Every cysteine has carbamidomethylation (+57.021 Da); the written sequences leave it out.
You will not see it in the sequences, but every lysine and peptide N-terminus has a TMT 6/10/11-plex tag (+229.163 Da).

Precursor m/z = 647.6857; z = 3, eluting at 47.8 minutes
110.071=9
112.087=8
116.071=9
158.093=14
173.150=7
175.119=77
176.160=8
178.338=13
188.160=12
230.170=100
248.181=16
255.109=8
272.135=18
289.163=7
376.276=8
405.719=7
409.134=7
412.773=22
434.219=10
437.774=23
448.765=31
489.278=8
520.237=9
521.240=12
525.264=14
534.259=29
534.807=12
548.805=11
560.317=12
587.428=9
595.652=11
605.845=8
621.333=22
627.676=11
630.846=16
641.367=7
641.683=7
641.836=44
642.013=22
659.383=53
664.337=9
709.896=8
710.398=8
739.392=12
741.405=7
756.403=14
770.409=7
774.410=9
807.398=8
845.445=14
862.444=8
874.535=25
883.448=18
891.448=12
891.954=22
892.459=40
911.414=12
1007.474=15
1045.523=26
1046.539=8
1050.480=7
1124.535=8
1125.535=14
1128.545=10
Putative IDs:
1) KATDAEADVASLNR with a sodium ion in place of a proton (+21.982 Da) (unlocalised), good
Ion assignments:
112.087  immonium R-NH3
158.093  y1-NH3
175.119  y1
230.170  cleaved tag
272.135  y2-NH3
289.163  y2
409.134  internal-DAE[+21.9819]A
437.774  b4++
489.278  y4
534.259  y10++
548.805  b6++
560.317  y5
587.428  b1
641.367  y6-H2O
641.683  prec-H2O+++
641.836  b8++
642.013  prec-NH3+++
659.383  y6
756.403  y7-H2O
770.409  b11++
774.410  y7
845.445  y8
874.535  b4
1050.480  y10-NH3

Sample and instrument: Sample from Homo sapiens. Protease used: trypsin. Spectra were recorded on TripleTOF 5600 using HCD fragmentation.